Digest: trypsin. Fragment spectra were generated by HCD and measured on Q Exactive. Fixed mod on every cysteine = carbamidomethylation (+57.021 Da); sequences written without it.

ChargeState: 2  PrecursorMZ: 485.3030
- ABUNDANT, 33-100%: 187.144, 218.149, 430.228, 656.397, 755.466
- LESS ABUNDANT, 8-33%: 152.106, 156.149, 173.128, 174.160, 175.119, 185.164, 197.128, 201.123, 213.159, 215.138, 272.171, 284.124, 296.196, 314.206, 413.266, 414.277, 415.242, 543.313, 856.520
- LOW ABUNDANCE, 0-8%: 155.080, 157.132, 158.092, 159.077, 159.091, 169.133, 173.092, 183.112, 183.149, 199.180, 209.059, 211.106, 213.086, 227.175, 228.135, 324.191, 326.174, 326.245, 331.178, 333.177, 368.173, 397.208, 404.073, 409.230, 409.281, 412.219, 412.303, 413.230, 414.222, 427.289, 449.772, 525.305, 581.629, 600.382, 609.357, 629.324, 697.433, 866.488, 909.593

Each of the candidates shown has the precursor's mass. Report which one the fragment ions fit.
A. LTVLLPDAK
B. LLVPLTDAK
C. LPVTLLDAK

LTVLLPDAK, labeled A. Ion types: b and y; matched: 10 for A, 5 for B and 3 for C.

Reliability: confident, 99%
Assigned peaks:
185.164,int(VL-28)
187.144,a2
197.128,b2-18
199.180,int(LL-28)
201.123,y2-17
213.086,int(PD)
213.159,int(VL)
215.138,b2
218.149,y2
227.175,int(LL)
284.124,int(PDA)
296.196,b3-18
314.206,b3
326.245,int(VLL)
333.177,y3
397.208,int(LPDA)
409.281,b4-18
412.219,y4-18
427.289,b4
430.228,y4
525.305,y5-18
543.313,y5
656.397,y6
755.466,y7
856.520,y8